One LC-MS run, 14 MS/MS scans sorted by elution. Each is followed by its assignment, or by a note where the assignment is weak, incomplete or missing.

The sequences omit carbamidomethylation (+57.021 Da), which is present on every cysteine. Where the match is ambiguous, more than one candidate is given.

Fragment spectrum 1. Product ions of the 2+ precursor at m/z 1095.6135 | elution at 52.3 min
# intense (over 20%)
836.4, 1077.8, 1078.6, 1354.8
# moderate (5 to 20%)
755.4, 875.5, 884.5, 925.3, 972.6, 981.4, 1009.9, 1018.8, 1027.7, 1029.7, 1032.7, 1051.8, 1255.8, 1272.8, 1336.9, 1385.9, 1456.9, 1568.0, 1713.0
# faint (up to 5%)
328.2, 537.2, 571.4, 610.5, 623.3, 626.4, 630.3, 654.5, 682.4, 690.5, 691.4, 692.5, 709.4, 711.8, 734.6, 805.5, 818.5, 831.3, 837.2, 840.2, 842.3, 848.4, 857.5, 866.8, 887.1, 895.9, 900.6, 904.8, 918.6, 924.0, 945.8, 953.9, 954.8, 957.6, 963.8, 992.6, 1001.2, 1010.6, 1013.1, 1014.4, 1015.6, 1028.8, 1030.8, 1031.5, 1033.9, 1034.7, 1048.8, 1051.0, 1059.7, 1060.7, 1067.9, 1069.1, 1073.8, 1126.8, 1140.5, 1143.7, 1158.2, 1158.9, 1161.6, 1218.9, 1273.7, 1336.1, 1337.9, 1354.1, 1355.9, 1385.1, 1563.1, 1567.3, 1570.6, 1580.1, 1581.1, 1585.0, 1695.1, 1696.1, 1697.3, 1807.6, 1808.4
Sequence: EVLK[+8.0142]QQALNEGK[+8.0142]PENIVEK[+8.0142]
Estimated confidence: very strong
Elemental formula: C76[13C]18H160N20[15N]6O32 | Calculated mass: 2189.2118 Da | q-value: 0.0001 | From protein: Elongation factor Ts (tsf, A6QGF7) | Taxon: Staphylococcus aureus | Precursor neutral mass: 2189.212 Da
Matched peaks: {"610.5": "y5", "836.4": "y7", "1029.7": "y9", "1272.8": "y11", "1385.9": "y12", "1456.9": "y13", "1585.0": "y14", "1713.0": "y15", "925.3": "y16 2+", "981.4": "y17 2+", "734.6": "b6", "805.5": "b7", "918.6": "b8", "1032.7": "b9", "1354.8": "b12", "1581.1": "b14", "1018.8": "b18 2+", "818.5": "y7-H2O", "1568.0": "y14-NH3", "900.6": "b8-H2O", "1015.6": "b9-NH3", "1143.7": "b10-H2O", "1336.9": "b12-H2O", "1030.8": "y9 M+1", "1033.9": "b9 M+1", "1273.7": "y11 M+1", "1355.9": "b12 M+1"}

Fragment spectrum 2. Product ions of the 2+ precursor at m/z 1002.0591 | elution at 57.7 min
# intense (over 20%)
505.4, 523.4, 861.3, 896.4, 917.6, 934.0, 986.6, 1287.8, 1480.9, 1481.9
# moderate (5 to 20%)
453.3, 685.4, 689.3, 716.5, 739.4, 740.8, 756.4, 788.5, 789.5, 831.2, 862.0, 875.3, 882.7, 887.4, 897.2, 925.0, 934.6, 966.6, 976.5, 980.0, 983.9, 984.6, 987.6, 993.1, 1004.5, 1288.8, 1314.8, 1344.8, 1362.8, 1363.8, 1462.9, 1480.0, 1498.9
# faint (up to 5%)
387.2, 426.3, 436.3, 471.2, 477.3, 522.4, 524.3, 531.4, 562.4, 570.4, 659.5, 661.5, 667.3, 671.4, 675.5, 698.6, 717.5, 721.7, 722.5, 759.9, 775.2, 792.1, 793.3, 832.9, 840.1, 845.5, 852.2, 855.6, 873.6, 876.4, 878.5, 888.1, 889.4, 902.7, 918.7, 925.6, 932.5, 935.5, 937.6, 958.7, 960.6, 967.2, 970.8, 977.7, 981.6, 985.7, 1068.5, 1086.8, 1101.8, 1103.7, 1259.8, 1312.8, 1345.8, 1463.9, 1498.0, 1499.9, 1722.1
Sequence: APIGR[+10.0083]PSPMSPWGK[+8.0142]PTLGK[+8.0142]
Estimated confidence: very strong
Elemental formula: C72[13C]18H145N17[15N]8O23S | Calculated mass: 2002.1033 Da | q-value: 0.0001 | From protein: Large ribosomal subunit protein uL2 (rplB, A6QJ89) | Taxon: Staphylococcus aureus | Precursor neutral mass: 2002.104 Da
Matched peaks: {"426.3": "y4", "523.4": "y5", "659.5": "y6", "716.5": "y7", "902.7": "y8", "1086.8": "y10", "1314.8": "y12", "1498.9": "y14", "966.6": "y18 2+", "505.4": "b5", "917.6": "b9", "1004.5": "b10", "1287.8": "b12", "1344.8": "b13", "1480.9": "b14", "896.4": "b17 2+", "925.0": "b18 2+", "981.6": "y9-H2O", "671.4": "b7-H2O", "986.6": "b10-H2O", "1462.9": "b14-H2O", "477.3": "a5", "661.5": "a7", "976.5": "a10", "1259.8": "a12", "524.3": "y5 M+1", "717.5": "y7 M+1", "918.7": "b9 M+1", "1288.8": "b12 M+1", "1345.8": "b13 M+1", "1481.9": "b14 M+1", "1499.9": "y14 M+1"}

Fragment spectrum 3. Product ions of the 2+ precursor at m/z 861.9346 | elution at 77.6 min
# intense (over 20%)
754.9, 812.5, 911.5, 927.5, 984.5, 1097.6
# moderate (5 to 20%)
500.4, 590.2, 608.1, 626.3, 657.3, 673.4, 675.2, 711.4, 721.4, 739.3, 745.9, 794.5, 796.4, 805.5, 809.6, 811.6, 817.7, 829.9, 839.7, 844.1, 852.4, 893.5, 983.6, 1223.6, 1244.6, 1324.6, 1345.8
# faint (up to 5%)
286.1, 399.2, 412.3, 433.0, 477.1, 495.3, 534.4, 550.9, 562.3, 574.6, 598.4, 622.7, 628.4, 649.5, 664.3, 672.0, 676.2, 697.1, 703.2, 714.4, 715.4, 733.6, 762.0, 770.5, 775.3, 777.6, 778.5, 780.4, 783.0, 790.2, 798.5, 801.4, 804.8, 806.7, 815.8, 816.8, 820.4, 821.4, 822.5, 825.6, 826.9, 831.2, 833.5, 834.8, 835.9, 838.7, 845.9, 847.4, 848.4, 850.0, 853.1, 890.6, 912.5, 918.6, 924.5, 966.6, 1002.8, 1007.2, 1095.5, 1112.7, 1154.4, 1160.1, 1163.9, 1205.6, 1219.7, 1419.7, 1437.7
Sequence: ITYTM[+15.9949]IGDPSQTITR[+10.0083]
Estimated confidence: very strong
Elemental formula: C67[13C]6H121N15[15N]4O26S | Calculated mass: 1721.8534 Da | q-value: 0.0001 | From protein: Alkyl hydroperoxide reductase C (ahpC, P0A0B5) | Taxon: Staphylococcus aureus | Precursor neutral mass: 1721.855 Da
Matched peaks: {"286.1": "y2", "399.2": "y3", "500.4": "y4", "628.4": "y5", "715.4": "y6", "812.5": "y7", "927.5": "y8", "984.5": "y9", "1097.6": "y10", "1244.6": "y11", "1345.8": "y12", "673.4": "y12 2+", "754.9": "y13 2+", "626.3": "b5", "739.3": "b6", "796.4": "b7", "911.5": "b8", "1095.5": "b10", "1223.6": "b11", "1324.6": "b12", "1437.7": "b13", "794.5": "y7-H2O", "966.6": "y9-H2O", "721.4": "b6-H2O", "778.5": "b7-H2O", "893.5": "b8-H2O", "1205.6": "b11-H2O", "1419.7": "b13-H2O", "598.4": "a5", "711.4": "a6", "912.5": "b8 M+1"}

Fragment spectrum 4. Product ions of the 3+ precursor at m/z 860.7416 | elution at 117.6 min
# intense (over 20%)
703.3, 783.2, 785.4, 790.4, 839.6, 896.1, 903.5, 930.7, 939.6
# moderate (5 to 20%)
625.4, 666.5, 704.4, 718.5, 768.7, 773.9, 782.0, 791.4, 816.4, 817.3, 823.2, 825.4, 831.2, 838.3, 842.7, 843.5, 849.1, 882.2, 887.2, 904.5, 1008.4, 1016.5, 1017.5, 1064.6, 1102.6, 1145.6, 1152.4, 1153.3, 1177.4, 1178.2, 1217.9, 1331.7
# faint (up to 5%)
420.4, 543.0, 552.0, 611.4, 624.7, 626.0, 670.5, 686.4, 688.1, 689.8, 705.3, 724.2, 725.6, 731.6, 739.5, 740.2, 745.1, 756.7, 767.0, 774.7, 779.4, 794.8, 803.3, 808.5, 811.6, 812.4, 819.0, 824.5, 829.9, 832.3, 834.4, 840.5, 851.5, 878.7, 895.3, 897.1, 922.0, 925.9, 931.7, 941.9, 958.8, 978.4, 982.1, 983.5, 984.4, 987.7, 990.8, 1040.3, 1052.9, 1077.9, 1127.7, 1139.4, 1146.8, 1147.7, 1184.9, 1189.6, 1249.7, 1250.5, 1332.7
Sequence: NN[+0.9840]GGGHLNHSLFWELLSPNSEEK
Estimated confidence: weak
Also possible: N[+0.9840]NGGGHLNHSLFWELLSPNSEEK (very weak); NNGGGHLN[+0.9840]HSLFWELLSPNSEEK (very weak)
The peaks do not settle the modification site.
Precursor neutral mass: 2579.203 Da
Matched peaks, assuming the first: {"703.3": "y6", "790.4": "y7", "903.5": "y8", "1016.5": "y9", "1145.6": "y10", "1331.7": "y11", "1249.7": "b12", "625.4": "b12 2+", "718.5": "b13 2+", "783.2": "b14 2+", "839.6": "b15 2+", "896.1": "b16 2+", "939.6": "b17 2+", "1217.9": "b22 2+", "773.9": "b14-H2O 2+", "930.7": "b17-H2O 2+", "704.4": "y6 M+1", "791.4": "y7 M+1", "904.5": "y8 M+1", "1017.5": "y9 M+1", "1146.8": "y10 M+1", "1250.5": "b12 M+1", "1332.7": "y11 M+1"}

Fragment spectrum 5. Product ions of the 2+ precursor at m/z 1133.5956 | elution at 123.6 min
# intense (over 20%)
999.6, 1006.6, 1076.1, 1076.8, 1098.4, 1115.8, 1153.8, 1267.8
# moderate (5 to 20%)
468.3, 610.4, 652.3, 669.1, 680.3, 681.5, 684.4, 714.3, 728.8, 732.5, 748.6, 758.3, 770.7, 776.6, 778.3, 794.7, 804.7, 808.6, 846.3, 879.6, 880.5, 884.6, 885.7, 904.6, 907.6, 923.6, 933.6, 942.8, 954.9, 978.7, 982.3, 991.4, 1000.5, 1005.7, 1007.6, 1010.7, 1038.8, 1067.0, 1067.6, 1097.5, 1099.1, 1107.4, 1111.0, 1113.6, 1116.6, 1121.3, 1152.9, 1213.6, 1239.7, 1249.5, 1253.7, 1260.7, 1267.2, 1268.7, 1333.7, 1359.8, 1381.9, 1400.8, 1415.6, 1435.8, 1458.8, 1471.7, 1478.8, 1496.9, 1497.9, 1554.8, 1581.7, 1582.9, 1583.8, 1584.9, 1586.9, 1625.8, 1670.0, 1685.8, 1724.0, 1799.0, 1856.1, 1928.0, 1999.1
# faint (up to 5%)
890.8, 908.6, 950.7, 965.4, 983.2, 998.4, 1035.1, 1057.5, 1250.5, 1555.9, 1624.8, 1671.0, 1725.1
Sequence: DR[+10.0083]EGIVQVVFNPAFSEEALK[+8.0142]
Estimated confidence: very strong
Elemental formula: C89[13C]12H158N20[15N]6O32 | Calculated mass: 2265.1760 Da | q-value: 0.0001 | From protein: Aspartate--tRNA ligase (aspS, A6QHH2) | Taxon: Staphylococcus aureus | Precursor neutral mass: 2265.177 Da
Matched peaks: {"684.4": "y6", "999.6": "y9", "1113.6": "y10", "1260.7": "y11", "1359.8": "y12", "1458.8": "y13", "1586.9": "y14", "1856.1": "y17", "1076.1": "y19 2+", "808.6": "b7", "907.6": "b8", "1006.6": "b9", "1153.8": "b10", "1267.8": "b11", "1435.8": "b13", "1582.9": "b14", "1670.0": "b15", "1928.0": "b17", "1999.1": "b18", "884.6": "y8-H2O", "879.6": "a8", "978.7": "a9", "1239.7": "a11", "1799.0": "y16 or b16", "885.7": "y8-H2O M+1", "908.6": "b8 M+1", "1000.5": "y9 M+1", "1007.6": "b9 M+1", "1268.7": "b11 M+1", "1583.8": "b14 M+1", "1671.0": "b15 M+1"}

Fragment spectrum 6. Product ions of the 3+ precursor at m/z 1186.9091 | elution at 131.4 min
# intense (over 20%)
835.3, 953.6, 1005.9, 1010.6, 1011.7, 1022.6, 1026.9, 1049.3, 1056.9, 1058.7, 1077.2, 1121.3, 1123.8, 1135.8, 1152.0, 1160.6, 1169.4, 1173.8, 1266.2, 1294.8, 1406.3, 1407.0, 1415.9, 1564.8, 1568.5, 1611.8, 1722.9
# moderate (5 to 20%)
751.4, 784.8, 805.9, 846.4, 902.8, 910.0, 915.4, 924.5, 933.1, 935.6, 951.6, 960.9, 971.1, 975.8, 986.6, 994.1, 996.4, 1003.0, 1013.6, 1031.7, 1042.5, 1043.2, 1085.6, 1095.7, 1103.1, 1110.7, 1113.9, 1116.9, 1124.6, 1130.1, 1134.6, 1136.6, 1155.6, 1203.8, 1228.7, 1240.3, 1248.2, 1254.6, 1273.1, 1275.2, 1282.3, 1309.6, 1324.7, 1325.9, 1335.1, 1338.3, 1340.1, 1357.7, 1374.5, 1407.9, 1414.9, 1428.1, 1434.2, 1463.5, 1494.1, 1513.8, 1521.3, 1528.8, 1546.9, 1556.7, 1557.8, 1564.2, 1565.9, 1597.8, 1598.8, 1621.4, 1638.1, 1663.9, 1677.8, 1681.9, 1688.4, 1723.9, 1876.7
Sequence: EQSNIEHIAIGWQSEGNTGTPWLGPDVQDLTR[+10.0083]
Estimated confidence: strong
Elemental formula: C148[13C]6H234N40[15N]4O53 | Calculated mass: 3557.7051 Da | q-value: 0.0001 | From protein: Coproporphyrin III ferrochelatase (cpfC, P64124) | Taxon: Staphylococcus aureus | Precursor neutral mass: 3557.705 Da
Matched peaks: {"953.6": "y8", "1010.6": "y9", "1123.8": "y10", "1309.6": "y11", "1407.0": "y12", "1564.8": "y14", "951.6": "b8", "1022.6": "b9", "1135.8": "b10", "1722.9": "b15", "1077.2": "b20 2+", "1275.2": "b23 2+", "935.6": "y8-H2O", "1266.2": "b23-H2O 2+", "1026.9": "y19 2+ or b19 2+", "1011.7": "y9 M+1", "1407.9": "y12 M+1", "1565.9": "y14 M+1", "1723.9": "b15 M+1"}

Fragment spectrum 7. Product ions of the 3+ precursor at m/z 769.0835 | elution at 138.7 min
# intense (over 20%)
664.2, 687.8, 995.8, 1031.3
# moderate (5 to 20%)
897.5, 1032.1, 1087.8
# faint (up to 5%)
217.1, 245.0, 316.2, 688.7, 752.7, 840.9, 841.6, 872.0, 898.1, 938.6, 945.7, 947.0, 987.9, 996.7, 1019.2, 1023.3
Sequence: MIAPVLEELAADYEGK[+8.0142]ADILK[+8.0142]
Estimated confidence: strong
Elemental formula: C91[13C]12H169N19[15N]4O33S | Calculated mass: 2304.2258 Da | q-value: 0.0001 | Precursor neutral mass: 2304.229 Da
Matched peaks: {"897.5": "y16 2+", "995.8": "y18 2+", "664.2": "y18 3+", "1031.3": "y19 2+", "687.8": "y19 3+", "1087.8": "y20 2+", "245.0": "b2", "316.2": "b3"}

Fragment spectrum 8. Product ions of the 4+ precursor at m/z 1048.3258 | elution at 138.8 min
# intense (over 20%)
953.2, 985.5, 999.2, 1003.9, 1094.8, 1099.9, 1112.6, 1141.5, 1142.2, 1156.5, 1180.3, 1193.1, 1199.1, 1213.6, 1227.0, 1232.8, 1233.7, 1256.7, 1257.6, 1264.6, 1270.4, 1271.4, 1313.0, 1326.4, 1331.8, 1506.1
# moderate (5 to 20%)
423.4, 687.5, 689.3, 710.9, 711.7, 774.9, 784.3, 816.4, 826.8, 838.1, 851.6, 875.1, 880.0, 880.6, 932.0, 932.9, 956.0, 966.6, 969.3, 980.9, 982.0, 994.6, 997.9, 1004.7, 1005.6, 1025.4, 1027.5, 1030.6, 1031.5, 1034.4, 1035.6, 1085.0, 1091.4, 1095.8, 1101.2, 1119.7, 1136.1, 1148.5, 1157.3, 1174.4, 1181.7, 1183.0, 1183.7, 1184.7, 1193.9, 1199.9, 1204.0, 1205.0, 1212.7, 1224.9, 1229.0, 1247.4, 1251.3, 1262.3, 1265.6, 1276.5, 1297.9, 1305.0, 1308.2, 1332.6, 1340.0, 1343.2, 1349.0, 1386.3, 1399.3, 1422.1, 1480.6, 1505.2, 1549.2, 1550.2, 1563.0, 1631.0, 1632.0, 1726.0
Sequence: VVAILTGNGLKDPDTAISLLDNPIKPLPN[+0.9840]DKDSIIDYIK
Estimated confidence: weak
Also possible: VVAILTGNGLKDPDTAISLLDN[+0.9840]PIKPLPNDKDSIIDYIK (very weak)
The peaks do not settle the modification site.
From protein: Threonine synthase (thrC, A0A0H3KG89) | Taxon: Staphylococcus aureus | Precursor neutral mass: 4189.274 Da
Matched peaks, assuming the first: {"423.4": "y3", "851.6": "y7", "966.6": "y8", "1094.8": "y9", "985.5": "y17 2+", "1099.9": "y19 2+", "1156.5": "y20 2+", "1213.6": "y21 2+", "1256.7": "y22 2+", "1399.3": "y25 2+", "1563.0": "y28 2+", "1199.1": "y33 3+", "1232.8": "y34 3+", "1270.4": "y35 3+", "1331.8": "y37 3+", "1181.7": "b12", "1549.2": "b30 2+", "1349.0": "y24 2+ or b38 3+", "1095.8": "y9 M+1"}

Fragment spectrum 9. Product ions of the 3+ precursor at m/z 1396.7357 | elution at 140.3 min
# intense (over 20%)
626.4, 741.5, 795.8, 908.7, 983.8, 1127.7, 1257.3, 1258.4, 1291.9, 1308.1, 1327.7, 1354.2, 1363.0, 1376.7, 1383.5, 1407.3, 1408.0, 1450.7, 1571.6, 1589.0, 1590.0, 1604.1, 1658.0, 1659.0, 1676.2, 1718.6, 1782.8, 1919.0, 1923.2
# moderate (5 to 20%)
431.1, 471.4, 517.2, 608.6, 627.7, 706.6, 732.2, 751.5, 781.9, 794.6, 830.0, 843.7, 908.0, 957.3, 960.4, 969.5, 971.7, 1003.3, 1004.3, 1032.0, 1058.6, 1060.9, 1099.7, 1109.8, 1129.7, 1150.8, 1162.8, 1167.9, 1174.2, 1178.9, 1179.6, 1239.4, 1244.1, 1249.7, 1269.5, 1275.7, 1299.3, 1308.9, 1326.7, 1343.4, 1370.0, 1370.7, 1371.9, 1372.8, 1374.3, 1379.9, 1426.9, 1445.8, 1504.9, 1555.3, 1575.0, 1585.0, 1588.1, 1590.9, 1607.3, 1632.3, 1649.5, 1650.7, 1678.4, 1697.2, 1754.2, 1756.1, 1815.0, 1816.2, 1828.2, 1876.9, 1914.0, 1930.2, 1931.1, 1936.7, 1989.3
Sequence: NVLGLEGAHSAELDPATPYPIIDLLPEQK[+8.0142]DIEDLGGTLR[+10.0083]
Estimated confidence: strong
Elemental formula: C173[13C]12H297N41[15N]6O62 | Calculated mass: 4187.1757 Da | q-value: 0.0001 | From protein: CTP synthase (pyrG, A6QIX1) | Taxon: Staphylococcus aureus | Precursor neutral mass: 4187.185 Da
Matched peaks: {"741.5": "y7", "983.8": "y9", "1363.0": "y12", "1589.0": "y14", "1815.0": "y16", "1930.2": "y17", "1257.3": "y22 2+", "1308.1": "y23 2+", "1343.4": "y24 2+", "1649.5": "y30 2+", "1269.5": "y35 3+", "1291.9": "b13", "1575.0": "b16", "1676.2": "b17", "1658.0": "b17-H2O", "1659.0": "b17-NH3", "1756.1": "b18-NH3", "608.6": "b6-H2O or y6-H2O", "626.4": "y6 or b6", "1178.9": "b12 or b23-H2O 2+", "1590.0": "y14 M+1"}

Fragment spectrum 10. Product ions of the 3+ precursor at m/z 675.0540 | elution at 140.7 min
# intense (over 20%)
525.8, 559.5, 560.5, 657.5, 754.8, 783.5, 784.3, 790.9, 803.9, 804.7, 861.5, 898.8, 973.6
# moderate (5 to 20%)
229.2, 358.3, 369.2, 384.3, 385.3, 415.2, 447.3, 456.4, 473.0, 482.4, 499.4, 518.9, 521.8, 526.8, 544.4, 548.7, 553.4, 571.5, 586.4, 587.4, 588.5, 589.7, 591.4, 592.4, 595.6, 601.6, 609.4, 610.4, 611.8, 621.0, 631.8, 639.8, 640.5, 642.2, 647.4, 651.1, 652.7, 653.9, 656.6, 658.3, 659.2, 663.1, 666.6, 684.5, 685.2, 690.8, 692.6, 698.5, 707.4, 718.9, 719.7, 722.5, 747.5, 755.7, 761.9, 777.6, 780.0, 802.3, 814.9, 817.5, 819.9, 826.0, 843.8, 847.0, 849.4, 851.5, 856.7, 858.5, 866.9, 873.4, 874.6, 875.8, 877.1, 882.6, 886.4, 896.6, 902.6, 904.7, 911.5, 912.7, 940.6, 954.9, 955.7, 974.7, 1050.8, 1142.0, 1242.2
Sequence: VILQDFTGVPAVVDLASLR[+10.0083]
Estimated confidence: very strong
Elemental formula: C86[13C]6H153N19[15N]4O27 | Calculated mass: 2022.1389 Da | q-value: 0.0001 | From protein: Aconitate hydratase A (acnA, P63433) | Taxon: Staphylococcus aureus | Precursor neutral mass: 2022.140 Da
Matched peaks: {"385.3": "y3", "456.4": "y4", "684.5": "y6", "783.5": "y7", "882.6": "y8", "1050.8": "y10", "525.8": "y10 2+", "849.4": "y16 2+", "817.5": "b7", "874.6": "b8", "973.6": "b9", "571.5": "b11 2+", "621.0": "b12 2+", "784.3": "b15 2+", "819.9": "b16 2+", "698.5": "b6-H2O", "875.8": "b8 M+1", "974.7": "b9 M+1"}

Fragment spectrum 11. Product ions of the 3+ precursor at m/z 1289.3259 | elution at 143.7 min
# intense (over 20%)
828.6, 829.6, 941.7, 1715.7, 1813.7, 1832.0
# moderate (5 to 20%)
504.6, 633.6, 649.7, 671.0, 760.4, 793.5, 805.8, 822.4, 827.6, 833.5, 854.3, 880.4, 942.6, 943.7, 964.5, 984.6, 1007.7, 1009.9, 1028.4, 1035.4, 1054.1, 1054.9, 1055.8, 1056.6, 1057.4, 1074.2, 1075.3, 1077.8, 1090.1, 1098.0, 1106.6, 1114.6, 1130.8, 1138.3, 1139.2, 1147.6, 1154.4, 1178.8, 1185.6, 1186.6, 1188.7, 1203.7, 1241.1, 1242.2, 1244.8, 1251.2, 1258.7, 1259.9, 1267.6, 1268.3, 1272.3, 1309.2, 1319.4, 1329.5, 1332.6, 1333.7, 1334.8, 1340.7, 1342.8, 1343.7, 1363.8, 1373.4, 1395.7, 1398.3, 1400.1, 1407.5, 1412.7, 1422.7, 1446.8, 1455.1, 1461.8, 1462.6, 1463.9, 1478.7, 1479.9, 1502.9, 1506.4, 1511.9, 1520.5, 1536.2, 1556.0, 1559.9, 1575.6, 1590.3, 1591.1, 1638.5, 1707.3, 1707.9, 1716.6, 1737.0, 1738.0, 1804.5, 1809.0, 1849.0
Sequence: QLPVPMMNIVNGGSHSDAPIAFQEFMILPVGATTFK[+8.0142]
Estimated confidence: strong
Elemental formula: C169[13C]6H273N41[15N]2O49S3 | Calculated mass: 3864.9496 Da | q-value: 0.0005 | From protein: Enolase (eno, A6QF85) | Taxon: Staphylococcus aureus | Precursor neutral mass: 3864.956 Da
Matched peaks: {"828.6": "y8", "941.7": "y9", "1185.6": "y11", "1461.8": "y13", "1737.0": "y15", "1009.9": "y18 2+", "1849.0": "b18", "1139.2": "b22 2+", "1007.7": "b9-NH3", "1333.7": "b13-H2O", "1056.6": "b21-H2O 2+", "829.6": "y8 M+1", "942.6": "y9 M+1", "1334.8": "b13-H2O M+1", "1738.0": "y15 M+1"}

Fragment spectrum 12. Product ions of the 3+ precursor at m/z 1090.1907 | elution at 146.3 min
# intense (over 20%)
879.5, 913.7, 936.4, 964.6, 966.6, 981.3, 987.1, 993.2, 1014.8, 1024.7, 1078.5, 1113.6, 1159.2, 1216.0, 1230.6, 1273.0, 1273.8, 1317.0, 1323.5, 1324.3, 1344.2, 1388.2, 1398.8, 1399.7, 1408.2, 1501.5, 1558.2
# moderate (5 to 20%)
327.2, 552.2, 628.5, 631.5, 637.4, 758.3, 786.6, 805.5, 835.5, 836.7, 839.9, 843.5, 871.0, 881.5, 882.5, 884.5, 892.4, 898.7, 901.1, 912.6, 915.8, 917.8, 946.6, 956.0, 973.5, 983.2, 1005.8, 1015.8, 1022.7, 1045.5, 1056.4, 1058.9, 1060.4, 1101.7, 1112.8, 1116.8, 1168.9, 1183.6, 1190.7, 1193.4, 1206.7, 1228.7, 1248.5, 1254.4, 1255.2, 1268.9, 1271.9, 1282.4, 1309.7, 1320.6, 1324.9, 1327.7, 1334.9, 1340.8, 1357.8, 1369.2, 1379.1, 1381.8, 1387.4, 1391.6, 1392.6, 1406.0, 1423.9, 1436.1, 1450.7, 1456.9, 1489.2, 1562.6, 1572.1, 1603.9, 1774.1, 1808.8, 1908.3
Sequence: AFNEDDETK[+8.0142]AVVMIGEIGGTAEEEAAEWIK[+8.0142]
Estimated confidence: strong
Elemental formula: C129[13C]12H218N30[15N]4O52S | Calculated mass: 3267.5464 Da | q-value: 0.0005 | From protein: Succinate--CoA ligase [ADP-forming] subunit alpha (sucD, P66866) | Taxon: Staphylococcus aureus | Precursor neutral mass: 3267.550 Da
Matched peaks: {"1183.6": "y10", "1398.8": "y13", "1228.7": "b11", "1327.7": "b12", "786.6": "b14 2+", "879.5": "b16 2+", "964.6": "b18 2+", "993.2": "b19 2+", "1273.0": "b24 2+", "1408.2": "b27 2+", "1501.5": "b28 2+", "637.4": "y5-NH3", "1323.5": "y12-H2O", "1309.7": "b12-H2O", "1399.7": "y13 M+1"}

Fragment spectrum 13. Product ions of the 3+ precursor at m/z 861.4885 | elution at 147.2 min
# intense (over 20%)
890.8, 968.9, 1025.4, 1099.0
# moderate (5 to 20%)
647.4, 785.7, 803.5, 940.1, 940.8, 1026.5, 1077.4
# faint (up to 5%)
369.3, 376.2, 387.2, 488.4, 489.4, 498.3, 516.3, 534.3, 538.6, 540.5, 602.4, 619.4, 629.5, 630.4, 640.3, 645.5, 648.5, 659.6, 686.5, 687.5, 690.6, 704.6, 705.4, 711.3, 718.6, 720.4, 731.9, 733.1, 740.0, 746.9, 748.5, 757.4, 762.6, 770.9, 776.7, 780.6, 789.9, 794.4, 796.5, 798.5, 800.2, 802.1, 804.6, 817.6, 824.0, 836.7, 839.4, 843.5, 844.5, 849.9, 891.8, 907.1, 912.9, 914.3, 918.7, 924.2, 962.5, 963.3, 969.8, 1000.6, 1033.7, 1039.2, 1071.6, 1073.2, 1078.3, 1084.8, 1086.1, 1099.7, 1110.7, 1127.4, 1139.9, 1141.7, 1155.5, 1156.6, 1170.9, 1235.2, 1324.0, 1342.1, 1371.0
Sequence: SADIFLGVPFNIASYALLTHLIAK[+8.0142]
Estimated confidence: strong
Elemental formula: C117[13C]6H192N26[15N]2O32 | Calculated mass: 2581.4399 Da | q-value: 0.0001 | From protein: Thymidylate synthase (thyA, A6QGX8) | Taxon: Staphylococcus aureus | Precursor neutral mass: 2581.444 Da
Matched peaks: {"940.1": "y17 2+", "968.9": "y18 2+", "1025.4": "y19 2+", "1099.0": "y20 2+", "387.2": "b4", "534.3": "b5", "647.4": "b6", "516.3": "b5-H2O", "686.5": "b7-H2O", "890.8": "y16 2+ or b17 2+", "648.5": "b6 M+1", "687.5": "b7-H2O M+1"}

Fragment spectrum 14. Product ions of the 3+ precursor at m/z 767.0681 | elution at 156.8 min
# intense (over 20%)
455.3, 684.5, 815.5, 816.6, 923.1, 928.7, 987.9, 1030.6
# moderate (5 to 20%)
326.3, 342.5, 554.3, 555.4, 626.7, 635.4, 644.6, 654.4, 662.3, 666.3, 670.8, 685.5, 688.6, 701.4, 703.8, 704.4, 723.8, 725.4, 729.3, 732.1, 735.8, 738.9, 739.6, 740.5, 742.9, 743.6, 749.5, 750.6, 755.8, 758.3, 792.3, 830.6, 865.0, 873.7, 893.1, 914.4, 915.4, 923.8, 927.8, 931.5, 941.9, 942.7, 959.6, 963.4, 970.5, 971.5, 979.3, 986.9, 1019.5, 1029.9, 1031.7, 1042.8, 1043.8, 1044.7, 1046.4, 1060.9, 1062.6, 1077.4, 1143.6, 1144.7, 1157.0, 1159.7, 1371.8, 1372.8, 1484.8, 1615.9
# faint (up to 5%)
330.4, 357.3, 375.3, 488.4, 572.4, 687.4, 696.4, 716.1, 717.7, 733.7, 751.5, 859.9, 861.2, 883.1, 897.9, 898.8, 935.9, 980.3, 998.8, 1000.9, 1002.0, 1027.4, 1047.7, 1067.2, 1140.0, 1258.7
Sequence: [+26.0157]-DALEVFEEAINNIMPVLEVK
Estimated confidence: strong
Calculated mass: 2298.1817 Da | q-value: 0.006 | From protein: Small ribosomal subunit protein uS7 (rpsG, A6QEJ8) | Taxon: Staphylococcus aureus | Precursor neutral mass: 2298.182 Da
Matched peaks: {"375.3": "y3", "488.4": "y4", "684.5": "y6", "815.5": "y7", "928.7": "y8", "1042.8": "y9", "635.4": "y11 2+", "873.7": "y15 2+", "923.1": "y16 2+", "987.9": "y17 2+", "326.3": "b3", "455.3": "b4", "554.3": "b5", "701.4": "b6", "830.6": "b7", "959.6": "b8", "1030.6": "b9", "1143.6": "b10", "572.4": "b10 2+", "1371.8": "b12", "1484.8": "b13", "742.9": "b13 2+", "1615.9": "b14", "963.4": "b17 2+", "1077.4": "b19 2+", "357.3": "y3-H2O", "555.4": "b5 M+1", "685.5": "y6 M+1", "816.6": "y7 M+1", "1031.7": "b9 M+1", "1144.7": "b10 M+1", "1372.8": "b12 M+1"}

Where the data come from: This sample is of Staphylococcus aureus subsp. aureus str. Newman origin. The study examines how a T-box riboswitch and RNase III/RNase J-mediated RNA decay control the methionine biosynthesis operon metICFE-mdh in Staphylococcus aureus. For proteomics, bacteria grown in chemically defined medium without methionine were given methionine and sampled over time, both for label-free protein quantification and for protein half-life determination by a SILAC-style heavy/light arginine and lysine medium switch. Enzyme used for proteolysis: trypsin. Fragmentation: CID. Fragments were measured at unit resolution, so match them within 0.5 m/z.